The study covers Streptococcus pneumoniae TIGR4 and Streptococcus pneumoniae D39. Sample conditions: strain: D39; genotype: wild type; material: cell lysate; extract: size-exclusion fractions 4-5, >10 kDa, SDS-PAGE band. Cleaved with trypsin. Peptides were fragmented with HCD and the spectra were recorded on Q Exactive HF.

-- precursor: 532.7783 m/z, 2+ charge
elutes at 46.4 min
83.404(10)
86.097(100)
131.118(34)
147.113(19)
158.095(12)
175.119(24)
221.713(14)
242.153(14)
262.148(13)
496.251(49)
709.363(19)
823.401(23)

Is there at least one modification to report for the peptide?
None to report.

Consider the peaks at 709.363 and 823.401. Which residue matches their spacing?
The gap is 114.038, which matches asparagine (N), residue mass 114.043.

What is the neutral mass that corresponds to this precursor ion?
Multiplying (m/z − 1.00728) by 2 gives a neutral mass of 1063.542 Da.

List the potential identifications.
{"LQNNVSFSR": 0.99}

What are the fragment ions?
[(86.097, "Imm-L/I"), (496.251, "y_4"), (175.119, "y_1"), (823.401, "y_7"), (709.363, "y_6"), (242.153, "b_2"), (262.148, "y_2"), (158.095, "y_1-NH3")]

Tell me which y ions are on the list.
y1, y2, y4, y6 and y7.